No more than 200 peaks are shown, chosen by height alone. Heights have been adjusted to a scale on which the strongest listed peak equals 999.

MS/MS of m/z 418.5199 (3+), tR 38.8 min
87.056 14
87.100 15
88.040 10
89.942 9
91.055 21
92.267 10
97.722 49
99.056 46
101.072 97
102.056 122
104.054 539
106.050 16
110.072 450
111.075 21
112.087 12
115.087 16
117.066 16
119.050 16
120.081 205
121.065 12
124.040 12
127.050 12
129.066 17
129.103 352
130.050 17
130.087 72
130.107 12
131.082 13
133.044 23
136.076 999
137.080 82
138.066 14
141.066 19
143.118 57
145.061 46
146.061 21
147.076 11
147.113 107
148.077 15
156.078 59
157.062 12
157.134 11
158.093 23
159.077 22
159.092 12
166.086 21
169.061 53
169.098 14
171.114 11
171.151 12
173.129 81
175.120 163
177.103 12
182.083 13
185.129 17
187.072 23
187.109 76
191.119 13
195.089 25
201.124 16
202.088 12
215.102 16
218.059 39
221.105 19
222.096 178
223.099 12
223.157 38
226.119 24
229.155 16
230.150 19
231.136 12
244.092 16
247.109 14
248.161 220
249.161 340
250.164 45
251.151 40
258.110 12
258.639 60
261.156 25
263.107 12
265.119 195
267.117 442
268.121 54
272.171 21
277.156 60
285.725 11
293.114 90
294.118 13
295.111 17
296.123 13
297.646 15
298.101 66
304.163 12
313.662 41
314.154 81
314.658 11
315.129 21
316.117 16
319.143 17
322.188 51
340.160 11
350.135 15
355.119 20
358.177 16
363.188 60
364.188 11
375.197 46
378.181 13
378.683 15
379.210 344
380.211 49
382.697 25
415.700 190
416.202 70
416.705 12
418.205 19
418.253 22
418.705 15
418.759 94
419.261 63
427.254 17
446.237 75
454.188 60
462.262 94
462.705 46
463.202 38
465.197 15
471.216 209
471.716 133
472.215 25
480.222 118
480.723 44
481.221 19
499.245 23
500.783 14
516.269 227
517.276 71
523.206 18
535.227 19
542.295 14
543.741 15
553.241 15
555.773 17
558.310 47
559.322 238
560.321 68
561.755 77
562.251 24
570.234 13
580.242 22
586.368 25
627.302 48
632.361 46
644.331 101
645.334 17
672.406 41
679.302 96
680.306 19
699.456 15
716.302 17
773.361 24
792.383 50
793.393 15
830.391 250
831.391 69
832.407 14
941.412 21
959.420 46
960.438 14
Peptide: MYEGEQHGFR
Assignment confidence: very high, 99%
Chemical formula: C54H76N16O17S
Mass error: +6.7 ppm
Backbone bonds with an ion: 8 of 9
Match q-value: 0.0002
Precursor neutral mass: 1252.538 Da
Marked peaks: y1 = 175.120, y2 = 322.188, y3 = 379.210, y4 = 516.269, y4^2+ = 258.639, y5 = 644.331, y7 = 830.391, y7^2+ = 415.700, y8^2+ = 480.222, y9^2+ = 561.755, b2 = 295.111, y1-NH3 = 158.093, y4-NH3 = 499.245, y5-NH3 = 627.302, y5-NH3^2+ = 314.154, y6-H2O^2+ = 378.181, y8-H2O^2+ = 471.216, y9-NH3^2+ = 553.241, a2 = 267.117, int. EG-CO = 159.077, int. EG-H2O = 169.061, int. EG = 187.072, int. HG = 195.089, int. EQ = 258.110, int. YE-CO = 265.119, int. YE = 293.114, int. GEQ = 315.129, int. EGE = 316.117, int. YEG = 350.135, Imm-Q = 101.072, Imm-E = 102.056, Imm-M = 104.054, Imm-H = 110.072, Imm-R-NH3 = 112.087, Imm-F = 120.081, Imm-Y = 136.076, Imm-H isotope = 111.075, Imm-Y isotope = 137.080, a2 isotope = 268.121, int. YE isotope = 294.118, y5-NH3^2+ isotope = 314.658, y3 isotope = 380.211, y7^2+ isotope = 416.202, y7^2+ 2nd isotope = 416.705, y8-H2O^2+ isotope = 471.716, y8-H2O^2+ 2nd isotope = 472.215, y8^2+ isotope = 480.723, y8^2+ 2nd isotope = 481.221, y4 isotope = 517.276, y5 isotope = 645.334, y7 isotope = 831.391

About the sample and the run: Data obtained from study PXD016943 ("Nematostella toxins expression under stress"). The sample originates from Nematostella vectensis. Sample details: material: whole polyps (3 females pooled); strain: North Carolina population; treatment: control (20 °C, normal conditions). The protease here was trypsin. Fragment spectra were generated by HCD and measured on Q Exactive.